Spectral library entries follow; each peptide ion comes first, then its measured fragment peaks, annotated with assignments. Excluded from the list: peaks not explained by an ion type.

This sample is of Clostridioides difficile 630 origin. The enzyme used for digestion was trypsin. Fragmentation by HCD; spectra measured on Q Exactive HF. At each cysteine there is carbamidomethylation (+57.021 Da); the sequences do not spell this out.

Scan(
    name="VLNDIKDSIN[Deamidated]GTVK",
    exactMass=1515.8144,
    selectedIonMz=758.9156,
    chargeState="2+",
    mass_to_charge=[129.103, 130.087, 147.113, 185.165, 213.160, 230.078, 240.136, 242.186, 246.182, 258.145, 327.207, 343.162, 347.227, 386.241, 404.252, 442.230, 481.759, 519.276, 595.805, 652.843, 709.385, 719.391, 749.913, 798.431, 834.424, 944.493, 962.521, 1075.601, 1190.610, 1304.672],
    abundance=[999, 227, 434, 856, 680, 82, 89, 60, 64, 51, 51, 117, 52, 54, 260, 518, 54, 374, 91, 272, 75, 101, 75, 53, 409, 66, 407, 92, 264, 236],
    label=["y1-H2O", "y1-NH3", "y1", "a2", "b2", "internal ND", "internal GTV-H2O", "internal IK", "y2", "internal GTV", "b3", "internal LND", "y3", "y4-H2O", "y4", "b4", "y9²⁺", "y5", "y11²⁺", "y12²⁺", "y13²⁺", "y7", "precursor-H2O²⁺", "b7", "y8", "y9-H2O", "y9", "y10", "y11", "y12"]
)
Conf.: high

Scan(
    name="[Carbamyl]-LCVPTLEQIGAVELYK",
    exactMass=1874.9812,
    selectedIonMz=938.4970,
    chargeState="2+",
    mass_to_charge=[129.103, 130.086, 133.043, 136.076, 147.113, 157.097, 171.113, 181.097, 199.108, 243.134, 289.132, 294.181, 310.177, 312.192, 317.128, 357.177, 371.191, 413.241, 416.197, 441.235, 552.305, 569.295, 651.370, 682.376, 722.402, 730.901, 731.401, 779.431, 892.515, 1003.551, 1020.575, 1149.614, 1262.700, 1363.745, 1442.801, 1443.773, 1460.803, 1461.805],
    abundance=[198, 71, 633, 59, 104, 117, 77, 87, 121, 53, 63, 115, 163, 51, 999, 58, 66, 48, 166, 183, 150, 208, 89, 150, 71, 108, 116, 382, 171, 95, 110, 190, 82, 52, 30, 53, 610, 667],
    label=["a1", "y1-NH3", "immonium C(cam)", "immonium Y", "y1", "b1", "internal IG", "internal PT-H2O", "internal PT", "internal LE", "a2", "internal PTL-H2O", "y2", "internal PTL", "b2", "internal GAVE", "internal LEQ", "internal AVEL", "b3", "internal PTLE", "y4", "internal PTLEQ", "y5", "y12²⁺", "y6", "y13²⁺", "y13²⁺ iso1", "y7", "y8", "y9-NH3", "y9", "y10", "y11", "y12", "y13-H2O", "y13-NH3", "y13", "y13 iso1"]
)
Conf.: fairly high

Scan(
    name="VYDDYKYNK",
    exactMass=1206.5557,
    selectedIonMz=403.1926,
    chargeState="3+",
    mass_to_charge=[129.103, 130.087, 136.076, 147.113, 235.145, 244.130, 251.103, 261.156, 279.097, 292.165, 358.191, 394.124, 407.192, 415.708, 424.219, 473.218, 552.316, 554.752, 570.259, 715.377, 830.405, 945.438],
    abundance=[627, 104, 999, 136, 108, 21, 120, 77, 74, 40, 69, 78, 38, 19, 140, 57, 57, 23, 48, 63, 93, 100],
    label=["y1-H2O", "y1-NH3", "immonium Y", "y1", "a2", "y2-NH3", "internal YD-CO", "y2", "internal YD", "internal YK", "y5²⁺", "internal YDD", "y3-NH3", "y6²⁺", "y3", "y7²⁺", "y4", "y8²⁺", "internal DYKY", "y5", "y6", "y7"]
)
Conf.: high